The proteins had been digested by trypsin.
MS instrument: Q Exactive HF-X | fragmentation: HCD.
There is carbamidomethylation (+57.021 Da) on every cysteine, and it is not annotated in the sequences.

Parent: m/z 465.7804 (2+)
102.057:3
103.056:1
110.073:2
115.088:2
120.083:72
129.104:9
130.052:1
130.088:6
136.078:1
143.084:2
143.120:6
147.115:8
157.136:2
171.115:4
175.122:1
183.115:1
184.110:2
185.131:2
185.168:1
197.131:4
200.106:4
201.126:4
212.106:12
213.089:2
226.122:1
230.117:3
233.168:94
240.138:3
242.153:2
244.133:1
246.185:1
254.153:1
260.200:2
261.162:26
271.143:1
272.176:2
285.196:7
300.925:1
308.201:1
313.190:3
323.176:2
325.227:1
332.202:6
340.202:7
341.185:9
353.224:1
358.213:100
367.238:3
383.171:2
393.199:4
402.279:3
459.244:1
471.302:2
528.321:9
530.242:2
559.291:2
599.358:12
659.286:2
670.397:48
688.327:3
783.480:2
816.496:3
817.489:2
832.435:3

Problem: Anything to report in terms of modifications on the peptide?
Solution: No modification to report.

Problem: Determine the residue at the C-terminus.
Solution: That is lysine (K).

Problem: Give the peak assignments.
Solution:
internal AA-28: 115.09
imm F: 120.08
y1-18: 129.10
y1-17: 130.09
internal AA: 143.08
internal GI-28: 143.12
y1: 147.12
internal IA-28: 157.14
internal GI: 171.12
internal PN-28: 184.11
internal IA: 185.13
internal AAG: 200.11
internal PN: 212.11
a2: 233.17
internal AGI: 242.15
y2-17: 244.13
b2: 261.16
internal IAAG: 313.19
b3: 332.20
y3-18: 340.20
y3-17: 341.19
y3: 358.21
y4: 471.30
y5: 528.32
y6: 599.36
b7: 670.40
y8: 783.48

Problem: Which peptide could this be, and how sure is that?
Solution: FIAAGIPNK (confidence 99%)

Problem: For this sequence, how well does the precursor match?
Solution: Expected m/z 465.7740; deviation +13.7 ppm.